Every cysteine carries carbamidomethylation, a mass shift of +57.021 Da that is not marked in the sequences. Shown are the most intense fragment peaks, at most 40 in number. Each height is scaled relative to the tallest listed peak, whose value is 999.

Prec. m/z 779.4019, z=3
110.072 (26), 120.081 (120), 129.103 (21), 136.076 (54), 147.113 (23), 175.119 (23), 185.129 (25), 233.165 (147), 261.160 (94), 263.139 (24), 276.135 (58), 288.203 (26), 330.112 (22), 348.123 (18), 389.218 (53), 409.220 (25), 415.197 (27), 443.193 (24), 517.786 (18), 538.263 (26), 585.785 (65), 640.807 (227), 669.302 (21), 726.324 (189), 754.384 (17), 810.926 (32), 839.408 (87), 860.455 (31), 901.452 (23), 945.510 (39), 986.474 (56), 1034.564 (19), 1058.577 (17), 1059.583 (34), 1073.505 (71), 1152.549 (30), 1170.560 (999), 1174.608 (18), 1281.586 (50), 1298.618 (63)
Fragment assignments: [(147.113, "y_1 +K"), (810.926, "y_14²⁺"), (860.455, "y_15²⁺ +V"), (945.510, "y_17²⁺ +GL"), (348.123, "b_3 +ESM"), (129.103, "y_1-H2O"), (330.112, "b_3-H2O"), (110.072, "Imm-H"), (120.081, "Imm-F"), (136.076, "Imm-Y")]
Likeliest peptide: ESMVGLVTFDSAAHIQNYLIK
ID confidence: 0.90
Modified residues: none
Formula: C105H166N26O32S
Calculated mass: 2335.1882 Da
Explained intensity: 13%
Cleavages seen: 5 of 20
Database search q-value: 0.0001
Measured neutral mass: 2335.184 Da

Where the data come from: Sample: Mus musculus. The sample: strain: Min6; material: pancreatic beta cell line cells; treatment: anti-Flag pull-down; extract: Flag immunoprecipitation eluate. Protease for the digest: trypsin. Note that the data were acquired on Orbitrap Fusion Lumos with HCD fragmentation.